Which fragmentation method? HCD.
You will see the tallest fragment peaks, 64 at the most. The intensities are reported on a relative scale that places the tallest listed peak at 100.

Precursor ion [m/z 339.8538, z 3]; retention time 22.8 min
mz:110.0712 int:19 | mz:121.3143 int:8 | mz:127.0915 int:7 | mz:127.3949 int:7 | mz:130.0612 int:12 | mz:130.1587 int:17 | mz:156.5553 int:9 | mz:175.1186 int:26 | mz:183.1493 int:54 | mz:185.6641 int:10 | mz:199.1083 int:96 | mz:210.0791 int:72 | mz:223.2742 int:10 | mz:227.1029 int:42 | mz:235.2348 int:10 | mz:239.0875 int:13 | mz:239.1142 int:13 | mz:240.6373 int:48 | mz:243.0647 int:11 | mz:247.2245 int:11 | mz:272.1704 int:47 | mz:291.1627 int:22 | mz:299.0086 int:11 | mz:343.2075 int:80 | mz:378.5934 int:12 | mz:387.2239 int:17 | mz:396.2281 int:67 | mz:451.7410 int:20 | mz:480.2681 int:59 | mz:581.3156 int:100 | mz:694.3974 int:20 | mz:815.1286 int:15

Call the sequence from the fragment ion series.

The precursor ion (m/z 339.8538, charge 3+) has a neutral mass of 1016.540 Da.

In the y series, reading runs from the C-terminus and begins at water plus a proton (19.018):
y1 175.1186: +156.1008 = R
y2 272.1704: +97.0518 = P
y3 343.2075: +71.0371 = A
y4 480.2681: +137.0606 = H
y5 581.3156: +101.0475 = T
y6 694.3974: +113.0818 = L/I
Step from the final y ion to the whole peptide (MH+): 323.15 = a gap that fits H + W (order open)

Sequence with mass gaps: <323.15>LTHAPR. Mass does not tell L from I, so L stands for either.

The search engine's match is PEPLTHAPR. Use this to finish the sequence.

323.15 Da is PEP, whose residues add up to 323.148.
Whole peptide: calculated 1016.540 Da, measured 1016.540.

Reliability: 99%
Assignments: 175.1186 -> y1; 272.1704 -> y2; 343.2075 -> y3; 480.2681 -> y4; 240.6373 -> y4^2; 581.3156 -> y5; 291.1627 -> y5^2; 694.3974 -> y6; 396.2281 -> y7^2; 227.1029 -> b2; 387.2239 -> y7-H2O^2; 451.7410 -> y8-H2O^2; 199.1083 -> a2; 239.1142 -> int TH; 110.0712 -> immonium H